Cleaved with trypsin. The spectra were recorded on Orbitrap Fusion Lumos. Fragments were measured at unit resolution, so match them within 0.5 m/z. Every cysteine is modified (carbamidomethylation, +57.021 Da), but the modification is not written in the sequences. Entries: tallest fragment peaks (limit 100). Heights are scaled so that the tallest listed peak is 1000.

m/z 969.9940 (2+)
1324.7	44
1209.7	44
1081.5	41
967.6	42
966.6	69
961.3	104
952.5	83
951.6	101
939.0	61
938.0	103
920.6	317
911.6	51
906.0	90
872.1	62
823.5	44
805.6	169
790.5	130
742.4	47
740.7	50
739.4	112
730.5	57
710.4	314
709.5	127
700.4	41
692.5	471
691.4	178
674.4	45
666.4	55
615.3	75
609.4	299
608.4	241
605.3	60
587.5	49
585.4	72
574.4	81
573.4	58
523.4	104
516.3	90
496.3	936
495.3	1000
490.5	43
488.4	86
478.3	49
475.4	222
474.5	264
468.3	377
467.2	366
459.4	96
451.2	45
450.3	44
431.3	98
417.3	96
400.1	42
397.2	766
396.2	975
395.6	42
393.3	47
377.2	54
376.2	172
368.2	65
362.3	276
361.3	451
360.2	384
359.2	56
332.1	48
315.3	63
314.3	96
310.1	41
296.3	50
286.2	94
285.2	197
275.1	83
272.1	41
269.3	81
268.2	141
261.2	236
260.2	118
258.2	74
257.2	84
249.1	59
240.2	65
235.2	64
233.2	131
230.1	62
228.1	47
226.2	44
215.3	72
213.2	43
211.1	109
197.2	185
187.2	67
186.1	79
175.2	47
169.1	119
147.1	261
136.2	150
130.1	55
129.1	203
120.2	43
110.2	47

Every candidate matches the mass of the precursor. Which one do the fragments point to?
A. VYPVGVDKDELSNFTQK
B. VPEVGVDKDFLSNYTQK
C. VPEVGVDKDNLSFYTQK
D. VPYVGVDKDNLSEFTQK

D: VPYVGVDKDNLSEFTQK. The b and y ions that match come to 18 for A, 9 for B, 8 for C and 20 for D.

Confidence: firm, 99%
Peak labels: 120.2 [imm(F)] | 129.1 [y1-H2O] | 136.2 [imm(Y)] | 147.1 [y1] | 169.1 [a2] | 197.2 [b2] | 257.2 [y2-H2O] | 275.1 [y2] | 332.1 [a3] | 359.2 [y3-NH3] | 360.2 [b3] | 376.2 [y3] | 377.2 [y3 isotope] | 431.3 [a4] | 459.4 [b4] | 488.4 [a5] | 516.3 [b5] | 523.4 [y4] | 587.5 [a6] | 605.3 [y10^2] | 615.3 [b6] | 730.5 [b7] | 739.4 [y6] | 790.5 [y14^2] | 872.1 [y15^2] | 920.6 [y16^2] | 961.3 [parent-H2O^2] | 966.6 [y8] | 967.6 [y8 isotope] | 1081.5 [y9] | 1209.7 [y10] | 1324.7 [y11]